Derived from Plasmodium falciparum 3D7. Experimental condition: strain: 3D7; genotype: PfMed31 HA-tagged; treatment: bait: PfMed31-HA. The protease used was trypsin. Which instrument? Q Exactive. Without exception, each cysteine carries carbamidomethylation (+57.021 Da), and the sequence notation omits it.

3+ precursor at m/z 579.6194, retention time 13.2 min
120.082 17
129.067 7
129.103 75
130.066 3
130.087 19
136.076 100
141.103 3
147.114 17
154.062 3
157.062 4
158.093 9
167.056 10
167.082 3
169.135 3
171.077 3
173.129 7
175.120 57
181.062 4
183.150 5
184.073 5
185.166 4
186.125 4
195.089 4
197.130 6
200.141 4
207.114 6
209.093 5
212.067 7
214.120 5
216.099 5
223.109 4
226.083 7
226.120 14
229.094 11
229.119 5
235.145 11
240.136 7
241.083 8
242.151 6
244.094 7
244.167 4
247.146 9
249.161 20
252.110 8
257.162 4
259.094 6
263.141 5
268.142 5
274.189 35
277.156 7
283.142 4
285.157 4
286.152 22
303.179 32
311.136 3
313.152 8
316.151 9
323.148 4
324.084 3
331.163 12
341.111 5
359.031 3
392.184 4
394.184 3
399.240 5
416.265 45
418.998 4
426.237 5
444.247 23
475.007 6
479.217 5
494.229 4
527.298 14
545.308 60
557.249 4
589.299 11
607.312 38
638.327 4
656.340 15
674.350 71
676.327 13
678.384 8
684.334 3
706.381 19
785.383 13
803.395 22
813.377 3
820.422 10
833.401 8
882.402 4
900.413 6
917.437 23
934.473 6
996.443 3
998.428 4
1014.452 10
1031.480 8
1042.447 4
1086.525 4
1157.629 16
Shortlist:
1) KSDIYVNNEEEIQR (prob. 99%)
Formula: C73H117N21O28 | Precursor mass error: -0.8 ppm | Backbone bonds with an ion: 11 of 13 | Taxon: Plasmodium falciparum
Peak annotations: [(136.08, "Y immonium"), (158.09, "y1-NH3"), (175.12, "y1"), (186.13, "internal VN-CO"), (214.12, "internal VN"), (216.10, "internal NE-CO"), (226.08, "internal NE-H2O"), (229.09, "internal NN"), (229.12, "internal DI"), (235.15, "internal YV-CO"), (241.08, "internal EE-H2O"), (242.15, "internal IQ"), (244.09, "internal NE"), (249.16, "internal IY-CO"), (259.09, "internal EE"), (263.14, "internal YV"), (277.16, "internal IY"), (286.15, "y2-NH3"), (303.18, "y2"), (313.15, "b3-H2O"), (316.15, "internal SDI"), (331.16, "b3"), (392.18, "internal DIY"), (399.24, "y3-NH3"), (416.27, "y3"), (426.24, "b4-H2O"), (444.25, "b4"), (479.22, "internal SDIY"), (527.30, "y4-H2O"), (545.31, "y4"), (589.30, "b5-H2O"), (607.31, "b5"), (656.34, "y5-H2O"), (674.35, "y5"), (678.38, "a6"), (706.38, "b6"), (785.38, "y6-H2O"), (803.40, "y6"), (820.42, "b7"), (900.41, "y7-NH3"), (917.44, "y7"), (934.47, "b8"), (1014.45, "y8-NH3"), (1031.48, "y8")]